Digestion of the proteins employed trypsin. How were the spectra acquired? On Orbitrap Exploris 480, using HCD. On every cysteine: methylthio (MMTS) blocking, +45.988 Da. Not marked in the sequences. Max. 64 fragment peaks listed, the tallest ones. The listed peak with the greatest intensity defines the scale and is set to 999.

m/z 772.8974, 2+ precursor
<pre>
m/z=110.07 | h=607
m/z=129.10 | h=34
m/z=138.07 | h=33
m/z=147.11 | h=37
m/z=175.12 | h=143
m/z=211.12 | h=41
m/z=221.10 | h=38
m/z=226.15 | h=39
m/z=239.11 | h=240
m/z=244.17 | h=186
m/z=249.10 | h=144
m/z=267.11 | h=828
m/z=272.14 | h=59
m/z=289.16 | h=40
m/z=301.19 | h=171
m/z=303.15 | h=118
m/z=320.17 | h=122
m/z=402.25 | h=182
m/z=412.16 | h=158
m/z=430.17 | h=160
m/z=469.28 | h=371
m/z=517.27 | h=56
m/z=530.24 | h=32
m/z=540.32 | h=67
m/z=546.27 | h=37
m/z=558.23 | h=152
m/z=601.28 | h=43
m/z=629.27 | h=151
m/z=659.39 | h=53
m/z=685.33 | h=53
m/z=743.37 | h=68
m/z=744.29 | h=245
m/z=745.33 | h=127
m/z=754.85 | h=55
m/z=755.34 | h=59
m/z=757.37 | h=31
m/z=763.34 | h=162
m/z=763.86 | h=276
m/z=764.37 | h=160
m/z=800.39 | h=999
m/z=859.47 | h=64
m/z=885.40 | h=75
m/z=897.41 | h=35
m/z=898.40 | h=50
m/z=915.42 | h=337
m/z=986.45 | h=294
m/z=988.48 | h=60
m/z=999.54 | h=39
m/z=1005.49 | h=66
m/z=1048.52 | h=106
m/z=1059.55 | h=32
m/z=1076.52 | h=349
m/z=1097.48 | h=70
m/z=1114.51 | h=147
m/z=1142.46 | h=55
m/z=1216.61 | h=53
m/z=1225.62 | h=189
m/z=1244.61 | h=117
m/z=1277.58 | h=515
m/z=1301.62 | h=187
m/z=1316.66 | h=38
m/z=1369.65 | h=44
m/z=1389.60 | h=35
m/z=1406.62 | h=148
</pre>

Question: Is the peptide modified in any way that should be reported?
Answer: No.

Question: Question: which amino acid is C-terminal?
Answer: Lysine [K].

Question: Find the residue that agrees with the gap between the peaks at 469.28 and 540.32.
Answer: Spacing 71.04 -> alanine (A), residue mass 71.04.

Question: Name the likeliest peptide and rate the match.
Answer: YRPEAQPYAPAGPK (confident, 99%)

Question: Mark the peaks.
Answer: 129.10 [y(1)-H2O], 147.11 [y(1)], 226.15 [y(2)-H2O], 244.17 [y(2)], 301.19 [y(3)], 303.15 [b(2)-NH3], 320.17 [b(2)], 469.28 [y(5)], 540.32 [y(6)], 546.27 [b(4)], 999.54 [y(10)], 1005.49 [b(8)], 1048.52 [a(9)], 1076.52 [b(9)], 1216.61 [a(11)], 1225.62 [y(12)], 1244.61 [b(11)], 1301.62 [b(12)]